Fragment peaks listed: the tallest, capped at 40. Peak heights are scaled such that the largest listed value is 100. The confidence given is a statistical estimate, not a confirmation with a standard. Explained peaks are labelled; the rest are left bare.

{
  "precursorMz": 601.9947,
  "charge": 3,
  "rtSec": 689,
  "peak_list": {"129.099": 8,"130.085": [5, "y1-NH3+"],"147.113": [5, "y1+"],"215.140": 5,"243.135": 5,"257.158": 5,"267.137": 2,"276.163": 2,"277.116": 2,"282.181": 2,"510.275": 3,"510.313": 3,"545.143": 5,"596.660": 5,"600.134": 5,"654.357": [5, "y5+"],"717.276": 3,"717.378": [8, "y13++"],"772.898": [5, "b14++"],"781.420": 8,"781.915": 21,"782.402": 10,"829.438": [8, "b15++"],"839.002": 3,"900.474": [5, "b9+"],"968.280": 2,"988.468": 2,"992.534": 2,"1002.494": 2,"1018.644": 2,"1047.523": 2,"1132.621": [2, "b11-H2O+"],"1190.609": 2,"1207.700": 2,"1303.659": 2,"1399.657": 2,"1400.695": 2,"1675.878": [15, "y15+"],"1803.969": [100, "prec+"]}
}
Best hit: KLEGGQISSHIHEQLK
Confidence in the match: very strong, 99%
Other contenders: -
PTMs: none
Formula: C78H130N24O25
Error: -0.9 ppm
Explained intensity: 57%
Bond coverage: 6 of 15
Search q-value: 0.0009
Neutral mass: 1802.962 Da

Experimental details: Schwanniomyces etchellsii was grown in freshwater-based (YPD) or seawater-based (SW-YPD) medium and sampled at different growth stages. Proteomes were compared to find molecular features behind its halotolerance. Cells lysed, protein cleaned on 1D SDS-PAGE gel, trypsin digestion; nanoLC C18, 45 min gradient, TripleTOF 6600plus in SWATH mode, spectral library from gel slices. Sample details: organism: Schwanniomyces etchellsii; strain: CECT 11406; material: yeast cells. Proteolysis: trypsin. Mass spectrometer used: TripleTOF 6600+.